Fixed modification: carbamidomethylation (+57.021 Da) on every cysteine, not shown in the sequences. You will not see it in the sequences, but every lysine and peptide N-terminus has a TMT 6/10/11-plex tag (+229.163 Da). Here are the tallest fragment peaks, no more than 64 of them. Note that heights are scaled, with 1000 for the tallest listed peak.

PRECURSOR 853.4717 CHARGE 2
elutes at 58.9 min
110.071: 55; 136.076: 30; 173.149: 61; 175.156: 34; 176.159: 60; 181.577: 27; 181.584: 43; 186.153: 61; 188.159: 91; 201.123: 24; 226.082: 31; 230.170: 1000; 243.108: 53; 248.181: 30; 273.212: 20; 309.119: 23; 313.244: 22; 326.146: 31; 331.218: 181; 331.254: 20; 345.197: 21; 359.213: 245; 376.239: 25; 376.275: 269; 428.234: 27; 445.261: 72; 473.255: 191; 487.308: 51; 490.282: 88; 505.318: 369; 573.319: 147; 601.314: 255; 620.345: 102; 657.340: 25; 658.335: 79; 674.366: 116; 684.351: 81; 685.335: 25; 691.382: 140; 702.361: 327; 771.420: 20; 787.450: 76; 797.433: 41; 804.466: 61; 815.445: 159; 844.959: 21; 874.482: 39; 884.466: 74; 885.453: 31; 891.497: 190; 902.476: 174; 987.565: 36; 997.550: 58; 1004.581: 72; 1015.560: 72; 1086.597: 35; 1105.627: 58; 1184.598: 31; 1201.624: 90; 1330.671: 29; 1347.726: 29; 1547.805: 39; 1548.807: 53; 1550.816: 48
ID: ENQTISLADEK
How sure: 99%
Modified residues: only the fixed ones; Formula: C67[13C]8H126N16[15N]2O26; Monoisotopic mass: 1704.9300 Da; Precursor error: -0.7 ppm; Explained intensity: 83%; Bond coverage: 10 of 10; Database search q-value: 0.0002; Protein: Inner membrane complex protein 1g, putative (PF3D7_0525800, Q8I3K7); Taxon: Plasmodium falciparum; Order not shown by the fragments: none
Fragment assignments: 201.123 [internal IS], 230.170 [whole tag], 243.108 [internal NQ], 331.218 [a1], 359.213 [b1], 376.275 [y1], 445.261 [a2], 473.255 [b2], 487.308 [y2-H2O], 505.318 [y2], 573.319 [a3], 601.314 [b3], 620.345 [y3], 674.366 [y10^2+], 684.351 [b4-H2O], 685.335 [b4-NH3], 691.382 [y4], 702.361 [b4], 787.450 [a5], 797.433 [b5-H2O], 804.466 [y5], 815.445 [b5], 844.959 [precursor-NH3^2+], 874.482 [a6], 884.466 [b6-H2O], 885.453 [b6-NH3], 891.497 [y6], 902.476 [b6], 987.565 [a7], 997.550 [b7-H2O], 1004.581 [y7], 1015.560 [b7], 1086.597 [b8], 1105.627 [y8], 1184.598 [b9-NH3], 1201.624 [b9], 1330.671 [b10], 1347.726 [y10]

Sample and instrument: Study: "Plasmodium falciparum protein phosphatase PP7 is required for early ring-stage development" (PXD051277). Taxon: Plasmodium falciparum 3D7. Sample conditions: strain: 3D7 DiCre PP7-HA:loxP; material: schizonts (saponin-lysed parasite pellet); medium: RPMI 1640 with Albumax II in human erythrocytes; extract: SMOAC phosphopeptide enrichment, basic reversed-phase fractionation; tmt channels: vehicle (DMSO) vs rapamycin-induced PP7 disruption, 5 each; fraction: fraction 4. Protein digestion was performed with trypsin. For these measurements the instrument was Orbitrap Eclipse and fragmentation was done by HCD.